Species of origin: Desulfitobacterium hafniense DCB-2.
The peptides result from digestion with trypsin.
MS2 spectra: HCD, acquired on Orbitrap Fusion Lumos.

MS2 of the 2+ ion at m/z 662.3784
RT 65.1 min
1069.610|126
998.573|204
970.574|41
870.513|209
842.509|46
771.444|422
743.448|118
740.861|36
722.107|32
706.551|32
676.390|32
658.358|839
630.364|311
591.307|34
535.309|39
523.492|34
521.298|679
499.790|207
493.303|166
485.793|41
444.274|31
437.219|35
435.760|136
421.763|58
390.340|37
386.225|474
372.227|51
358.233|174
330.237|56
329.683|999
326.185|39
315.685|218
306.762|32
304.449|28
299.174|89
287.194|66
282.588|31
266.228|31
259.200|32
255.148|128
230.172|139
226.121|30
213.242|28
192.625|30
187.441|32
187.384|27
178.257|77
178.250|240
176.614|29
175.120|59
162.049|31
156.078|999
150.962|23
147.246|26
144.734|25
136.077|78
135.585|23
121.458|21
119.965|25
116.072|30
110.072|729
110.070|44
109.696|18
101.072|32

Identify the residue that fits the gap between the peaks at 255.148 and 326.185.
That is a gap of 71.037, so it matches alanine (A) (residue mass 71.037).

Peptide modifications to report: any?
Yes, this peptide carries a TMT 6/10/11-plex tag on the N-terminus.

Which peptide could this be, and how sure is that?
(tmt)-GAYHLVQAVH (almost certain)

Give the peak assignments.
101.072 (Q immonium) | 110.072 (H immonium) | 136.077 (Y immonium) | 156.078 (y1) | 230.172 (cleaved tag) | 255.148 (y2) | 259.200 (a1) | 287.194 (b1) | 299.174 (internal-VQA) | 326.185 (y3) | 330.237 (a2) | 358.233 (b2) | 386.225 (b5(2+)) | 435.760 (b6(2+)) | 437.219 (y4-NH3) | 493.303 (a3) | 499.790 (b7(2+)) | 521.298 (b3) | 535.309 (b8(2+)) | 630.364 (a4) | 658.358 (b4) | 743.448 (a5) | 771.444 (b5) | 870.513 (b6) | 970.574 (a7) | 998.573 (b7) | 1069.610 (b8)

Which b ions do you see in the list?
b1, b2, b3, b4, b5, b6, b7 and b8.

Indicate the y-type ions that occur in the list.
y1, y2 and y3.

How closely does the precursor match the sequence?
The expected m/z is 662.3722, making the error +9.4 ppm.

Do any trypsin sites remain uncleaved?
None present.